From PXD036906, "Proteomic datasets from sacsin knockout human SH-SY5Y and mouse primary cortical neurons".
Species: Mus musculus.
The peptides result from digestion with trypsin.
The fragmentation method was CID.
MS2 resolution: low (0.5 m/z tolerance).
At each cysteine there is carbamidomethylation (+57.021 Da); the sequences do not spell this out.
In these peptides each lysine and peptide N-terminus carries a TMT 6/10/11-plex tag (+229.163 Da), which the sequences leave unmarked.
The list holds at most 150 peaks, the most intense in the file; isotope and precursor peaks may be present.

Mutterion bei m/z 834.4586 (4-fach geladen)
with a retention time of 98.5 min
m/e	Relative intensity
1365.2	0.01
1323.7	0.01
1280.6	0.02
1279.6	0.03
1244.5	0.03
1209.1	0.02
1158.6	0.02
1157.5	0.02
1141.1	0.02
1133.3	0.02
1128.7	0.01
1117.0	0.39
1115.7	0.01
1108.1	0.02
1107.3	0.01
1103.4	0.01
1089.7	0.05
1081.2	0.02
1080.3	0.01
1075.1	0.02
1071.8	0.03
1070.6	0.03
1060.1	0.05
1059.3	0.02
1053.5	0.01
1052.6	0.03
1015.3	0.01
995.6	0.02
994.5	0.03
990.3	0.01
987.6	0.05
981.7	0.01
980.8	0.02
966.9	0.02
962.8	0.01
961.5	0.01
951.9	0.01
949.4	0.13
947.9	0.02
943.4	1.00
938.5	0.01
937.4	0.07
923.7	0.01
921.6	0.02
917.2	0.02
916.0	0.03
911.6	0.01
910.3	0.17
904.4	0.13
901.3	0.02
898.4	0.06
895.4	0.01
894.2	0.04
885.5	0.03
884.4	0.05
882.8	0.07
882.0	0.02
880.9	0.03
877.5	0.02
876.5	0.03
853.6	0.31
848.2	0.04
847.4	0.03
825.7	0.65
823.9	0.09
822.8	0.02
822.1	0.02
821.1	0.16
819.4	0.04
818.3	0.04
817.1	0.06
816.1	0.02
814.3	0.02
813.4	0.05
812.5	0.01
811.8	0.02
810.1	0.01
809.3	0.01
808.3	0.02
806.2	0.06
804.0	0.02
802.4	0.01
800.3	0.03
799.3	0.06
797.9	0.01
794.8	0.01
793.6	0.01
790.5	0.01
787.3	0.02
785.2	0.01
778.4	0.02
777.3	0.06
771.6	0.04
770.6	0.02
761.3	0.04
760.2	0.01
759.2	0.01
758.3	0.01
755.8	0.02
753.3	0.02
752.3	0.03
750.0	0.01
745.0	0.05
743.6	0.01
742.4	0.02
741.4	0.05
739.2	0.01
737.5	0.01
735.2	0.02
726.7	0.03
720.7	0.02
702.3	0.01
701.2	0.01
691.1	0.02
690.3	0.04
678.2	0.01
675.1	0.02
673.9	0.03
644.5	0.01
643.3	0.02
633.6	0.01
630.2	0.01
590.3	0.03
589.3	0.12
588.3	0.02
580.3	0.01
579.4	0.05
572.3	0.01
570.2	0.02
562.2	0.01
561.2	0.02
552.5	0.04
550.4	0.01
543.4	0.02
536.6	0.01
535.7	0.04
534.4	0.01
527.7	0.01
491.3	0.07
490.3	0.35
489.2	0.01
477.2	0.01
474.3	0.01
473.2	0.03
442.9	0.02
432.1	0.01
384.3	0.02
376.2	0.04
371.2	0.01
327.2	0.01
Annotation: b15^2 1117.0 | y2 490.3 | y13^2 910.3 | y3 589.3 | b12^2 937.4 | y2 iso1 491.3 | y5 777.3 | b6 884.4 | b5 771.6 | y1 376.2 | y4 690.3 | b19^2 1279.6 | b7 1070.6 | b6 iso1 885.5 | y3 iso1 590.3 | y5 iso1 778.4 | b8 1157.5 | y4 iso1 691.1 | b8 iso1 1158.6
Matches:
* LSLEVIWSPFDKDDQPSAASTVNK (99%)
PTMs: only the fixed ones
Chemical formula: C142[13C]12H243N32[15N]3O46
Share of listed intensity explained: 24%
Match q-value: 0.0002
Source protein: Rho family-interacting cell polarization regulator 1 (Ripor1, Q68FE6)
Residues: 310-333
Taxon: Mus musculus
Measured neutral mass: 3333.805 Da
Stretches of unproven order: L1-V5, P9-D11, D13-Q15, P16-A19